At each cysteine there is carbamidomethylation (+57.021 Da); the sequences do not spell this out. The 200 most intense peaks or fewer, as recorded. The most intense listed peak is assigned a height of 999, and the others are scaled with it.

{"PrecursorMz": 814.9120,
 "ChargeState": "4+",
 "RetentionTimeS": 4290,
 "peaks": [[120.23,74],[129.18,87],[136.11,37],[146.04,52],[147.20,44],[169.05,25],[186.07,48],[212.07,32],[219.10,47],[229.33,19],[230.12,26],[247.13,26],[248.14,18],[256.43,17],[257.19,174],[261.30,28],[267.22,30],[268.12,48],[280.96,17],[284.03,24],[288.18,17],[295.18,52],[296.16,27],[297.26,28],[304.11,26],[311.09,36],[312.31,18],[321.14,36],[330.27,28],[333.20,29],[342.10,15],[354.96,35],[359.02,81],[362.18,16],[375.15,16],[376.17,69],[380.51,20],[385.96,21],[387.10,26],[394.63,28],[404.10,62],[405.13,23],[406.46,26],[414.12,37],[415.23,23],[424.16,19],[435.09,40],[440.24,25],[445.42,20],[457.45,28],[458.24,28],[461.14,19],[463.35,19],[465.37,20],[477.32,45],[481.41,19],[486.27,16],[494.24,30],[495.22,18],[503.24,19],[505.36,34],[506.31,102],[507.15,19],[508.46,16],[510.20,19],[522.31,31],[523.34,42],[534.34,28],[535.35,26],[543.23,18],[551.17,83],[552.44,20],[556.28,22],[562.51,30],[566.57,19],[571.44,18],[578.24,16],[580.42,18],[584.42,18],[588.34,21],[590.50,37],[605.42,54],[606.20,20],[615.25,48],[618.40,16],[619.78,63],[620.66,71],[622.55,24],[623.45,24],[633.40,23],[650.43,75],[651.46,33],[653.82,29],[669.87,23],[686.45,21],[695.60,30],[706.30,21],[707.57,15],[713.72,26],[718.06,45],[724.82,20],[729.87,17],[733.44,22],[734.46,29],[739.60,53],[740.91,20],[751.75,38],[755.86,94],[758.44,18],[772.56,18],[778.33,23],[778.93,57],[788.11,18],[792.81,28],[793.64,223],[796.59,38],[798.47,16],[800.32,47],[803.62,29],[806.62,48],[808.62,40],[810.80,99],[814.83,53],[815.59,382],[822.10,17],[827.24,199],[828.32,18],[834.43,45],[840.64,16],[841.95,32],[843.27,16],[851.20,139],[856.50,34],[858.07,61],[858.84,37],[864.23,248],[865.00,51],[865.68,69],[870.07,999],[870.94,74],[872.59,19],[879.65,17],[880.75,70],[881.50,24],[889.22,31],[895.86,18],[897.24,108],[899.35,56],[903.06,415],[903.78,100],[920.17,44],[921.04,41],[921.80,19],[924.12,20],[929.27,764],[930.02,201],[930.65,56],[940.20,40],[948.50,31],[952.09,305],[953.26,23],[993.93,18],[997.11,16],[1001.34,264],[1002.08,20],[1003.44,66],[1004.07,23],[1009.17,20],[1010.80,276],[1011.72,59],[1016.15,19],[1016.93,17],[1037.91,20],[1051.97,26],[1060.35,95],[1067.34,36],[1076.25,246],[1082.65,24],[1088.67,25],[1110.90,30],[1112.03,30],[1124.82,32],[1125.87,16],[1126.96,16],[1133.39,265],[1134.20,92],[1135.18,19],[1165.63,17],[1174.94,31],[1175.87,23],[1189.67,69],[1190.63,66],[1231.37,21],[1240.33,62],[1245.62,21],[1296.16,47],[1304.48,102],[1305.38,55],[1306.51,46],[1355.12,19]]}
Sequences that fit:
* AGQFFVGATLNMYPGPKGDRQNYEGLGQIK: 0.99
Calculated monoisotopic mass: 3255.6135 Da
Mass error: +1.6 ppm
Explained intensity: 41%
Assignments:
ion	m/z
imm F	120.23
b2 or y1-H2O	129.18
imm Y	136.11
b3	257.19
y4	445.42
b5	551.17
b6	650.43
b6 isotope	651.46
y20+++	755.86
y21+++	793.64
precursor-H2O++++	810.80
y23+++	851.20
y24+++	870.07
y25+++	903.06
y17++	929.27
y26+++	952.09
y27+++ or y18-H2O++	1001.34
y18++	1010.80
y19++	1076.25
y20++	1133.39
y24++	1304.48

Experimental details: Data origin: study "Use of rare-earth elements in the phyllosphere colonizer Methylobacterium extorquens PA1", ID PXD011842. The sample analysed here came from Methylorubrum extorquens PA1. Conditions of this sample: strain: PA1; material: bacterial cells. Enzyme used for proteolysis: trypsin. Tandem mass spectra were obtained on Orbitrap Fusion by means of HCD fragmentation. Fragment m/z values are accurate only to about 0.5.